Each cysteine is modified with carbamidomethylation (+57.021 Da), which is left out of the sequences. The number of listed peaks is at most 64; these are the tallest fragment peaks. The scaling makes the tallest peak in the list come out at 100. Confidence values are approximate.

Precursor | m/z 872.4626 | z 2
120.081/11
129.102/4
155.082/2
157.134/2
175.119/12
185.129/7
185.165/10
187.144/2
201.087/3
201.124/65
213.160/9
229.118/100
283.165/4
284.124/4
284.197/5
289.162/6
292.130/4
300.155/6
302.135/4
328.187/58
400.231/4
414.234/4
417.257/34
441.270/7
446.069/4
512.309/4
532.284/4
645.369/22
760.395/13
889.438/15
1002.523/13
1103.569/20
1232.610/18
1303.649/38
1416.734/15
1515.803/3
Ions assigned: internal-IA-CO 157.134, y(1) 175.119, internal-IA 185.129, internal-IV-CO 185.165, internal-AE 201.087, a(2) 201.124, internal-IV 213.160, b(2) 229.118, internal-AET-H2O 284.124, internal-VIA 284.197, y(2) 289.162, internal-AET 302.135, b(3) 328.187, y(3)-NH3 400.231, y(3) 417.257, b(4) 441.270, b(5) 512.309, y(4) 532.284, y(5) 645.369, y(6) 760.395, y(7) 889.438, y(8) 1002.523, y(9) 1103.569, y(10) 1232.610, y(11) 1303.649, y(12) 1416.734, y(13) 1515.803
First choice: DIVIAETLEDLDKNR
Conf.: 99%
Other candidates: nothing close
Monoisotopic mass: 1742.9050 Da | Precursor neutral mass: 1742.911 Da

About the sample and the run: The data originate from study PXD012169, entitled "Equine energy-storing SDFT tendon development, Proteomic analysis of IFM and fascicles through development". The sample was obtained from Equus caballus. Recorded for this sample: material: superficial digital flexor tendon fascicles; time: foetus (6-9 months gestation). Digestion enzyme: trypsin. The data come from Q Exactive.